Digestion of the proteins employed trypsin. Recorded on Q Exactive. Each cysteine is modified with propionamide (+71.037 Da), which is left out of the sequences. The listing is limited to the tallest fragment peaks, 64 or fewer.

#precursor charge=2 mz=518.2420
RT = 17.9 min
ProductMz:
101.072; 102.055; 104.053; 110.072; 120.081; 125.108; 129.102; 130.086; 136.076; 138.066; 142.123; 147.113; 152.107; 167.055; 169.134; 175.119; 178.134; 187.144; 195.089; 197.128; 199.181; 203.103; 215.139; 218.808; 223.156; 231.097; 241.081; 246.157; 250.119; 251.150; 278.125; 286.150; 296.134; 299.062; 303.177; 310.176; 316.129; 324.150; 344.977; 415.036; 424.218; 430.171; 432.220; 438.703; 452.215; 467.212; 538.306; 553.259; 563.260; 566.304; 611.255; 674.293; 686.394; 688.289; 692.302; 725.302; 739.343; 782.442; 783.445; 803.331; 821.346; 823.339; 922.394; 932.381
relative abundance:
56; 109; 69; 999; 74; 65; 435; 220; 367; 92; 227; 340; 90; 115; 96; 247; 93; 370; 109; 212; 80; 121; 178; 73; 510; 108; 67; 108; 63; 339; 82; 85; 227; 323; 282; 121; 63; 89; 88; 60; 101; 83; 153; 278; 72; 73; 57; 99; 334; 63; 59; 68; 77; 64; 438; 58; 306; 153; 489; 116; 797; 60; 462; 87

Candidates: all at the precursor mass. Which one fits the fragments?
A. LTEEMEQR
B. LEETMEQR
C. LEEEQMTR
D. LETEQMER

The answer is A. In terms of matched b and y ions, the counts are 8 for A, 5 for B, 2 for C and 4 for D.

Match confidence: 0.99
Peak labels: {"175.119": "y1+", "303.177": "y2+", "432.220": "y3+", "563.260": "y4+", "692.302": "y5+", "821.346": "y6+", "922.394": "y7+", "215.139": "b2+", "286.150": "y2-NH3+", "674.293": "y5-H2O+", "803.331": "y6-H2O+", "197.128": "b2-H2O+", "187.144": "a2+", "101.072": "imm Q", "102.055": "imm E", "104.053": "imm M"}